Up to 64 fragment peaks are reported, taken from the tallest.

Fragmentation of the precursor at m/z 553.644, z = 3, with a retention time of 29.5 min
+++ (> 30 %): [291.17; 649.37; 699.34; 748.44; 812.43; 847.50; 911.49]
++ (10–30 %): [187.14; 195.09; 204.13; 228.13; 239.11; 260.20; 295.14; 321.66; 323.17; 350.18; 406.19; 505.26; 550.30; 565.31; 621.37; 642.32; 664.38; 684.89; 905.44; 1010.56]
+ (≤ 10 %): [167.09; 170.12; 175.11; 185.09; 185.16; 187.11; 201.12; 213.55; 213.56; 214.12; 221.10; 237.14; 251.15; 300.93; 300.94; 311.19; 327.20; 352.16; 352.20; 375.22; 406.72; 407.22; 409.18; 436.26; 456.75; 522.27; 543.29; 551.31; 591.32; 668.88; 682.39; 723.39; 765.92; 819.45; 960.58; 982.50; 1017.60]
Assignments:
m/z 187.11: y2-NH3
m/z 195.09: y4-NH3(2+)
m/z 204.13: y2
m/z 214.12: int NV
m/z 228.13: int IN
m/z 237.14: int HV
m/z 251.15: int HI
m/z 291.17: y3
m/z 321.66: y6(2+)
m/z 327.20: int INV
m/z 350.18: y7(2+)
m/z 352.16: int HVD
m/z 406.19: y4
m/z 406.72: y8(2+)
m/z 409.18: int GHVD
m/z 505.26: y5
m/z 642.32: y6
m/z 649.37: b6
m/z 668.88: y13(2+)
m/z 684.89: b13(2+)
m/z 699.34: y7
m/z 748.44: b7
m/z 765.92: y15(2+)
m/z 812.43: y8
m/z 847.50: b8
m/z 911.49: y9
m/z 960.58: b9
m/z 1010.56: y10
m/z 1017.60: b10
Candidate sequences:
1. KGHINVVVIGHVDSGK: probable
Explained intensity: 69% | Bond coverage: 11 of 15

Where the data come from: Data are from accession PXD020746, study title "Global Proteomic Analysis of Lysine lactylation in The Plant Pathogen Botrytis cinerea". Recorded for this sample: organism: Botrytis cinerea; strain: B05.10; material: mycelium; genotype: wild type; medium: YEPD; extract: anti-lactyllysine enriched tryptic peptides. Protease for the digest: trypsin. For these measurements the instrument was Q Exactive HF and fragmentation was done by HCD.